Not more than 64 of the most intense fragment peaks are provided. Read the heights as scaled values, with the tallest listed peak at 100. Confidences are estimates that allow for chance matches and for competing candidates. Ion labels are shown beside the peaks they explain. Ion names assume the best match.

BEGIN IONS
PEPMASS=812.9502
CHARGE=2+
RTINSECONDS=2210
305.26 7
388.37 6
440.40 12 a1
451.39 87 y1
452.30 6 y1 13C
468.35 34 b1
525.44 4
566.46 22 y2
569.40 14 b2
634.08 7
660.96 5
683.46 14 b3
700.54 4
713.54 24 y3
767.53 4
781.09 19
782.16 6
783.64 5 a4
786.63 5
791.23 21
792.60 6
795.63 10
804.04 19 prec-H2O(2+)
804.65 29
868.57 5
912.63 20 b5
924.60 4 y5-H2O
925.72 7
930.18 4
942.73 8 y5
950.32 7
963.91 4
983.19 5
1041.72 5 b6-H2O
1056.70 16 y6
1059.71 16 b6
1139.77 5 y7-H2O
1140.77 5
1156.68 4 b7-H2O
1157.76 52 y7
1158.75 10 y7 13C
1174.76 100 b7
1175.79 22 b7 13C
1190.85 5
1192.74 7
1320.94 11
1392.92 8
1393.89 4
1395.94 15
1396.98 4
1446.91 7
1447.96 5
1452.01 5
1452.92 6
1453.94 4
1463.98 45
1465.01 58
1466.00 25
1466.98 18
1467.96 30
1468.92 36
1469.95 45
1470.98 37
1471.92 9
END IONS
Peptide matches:
1. [TMTpro]-YTNQTFDK[TMTpro] (very strong, 99%)
Modified residues: a TMTpro tag on the N-terminus and a TMTpro tag on K8 | Precursor mass error: +6.4 ppm | Matched intensity: 47% | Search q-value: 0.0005 | Protein's organism: Homo sapiens | Neutral mass: 1623.886 Da | Stretches of unproven order: Q4-T5

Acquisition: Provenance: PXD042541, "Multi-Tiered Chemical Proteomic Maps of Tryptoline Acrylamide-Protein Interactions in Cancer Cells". Taxonomy: Homo sapiens. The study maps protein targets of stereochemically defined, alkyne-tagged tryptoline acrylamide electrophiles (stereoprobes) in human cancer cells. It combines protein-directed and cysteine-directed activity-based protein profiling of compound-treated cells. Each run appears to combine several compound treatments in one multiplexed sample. Human cancer cells treated with alkynylated stereoprobes; labelled proteins enriched and analysed by multiplexed chemoproteomic LC-MS/MS on Orbitrap Fusion/Eclipse. Sample details: strain: Ramos; material: cells. Proteolysis was carried out with trypsin. Fragmentation = CID. MS2 resolution: low (0.5 m/z tolerance).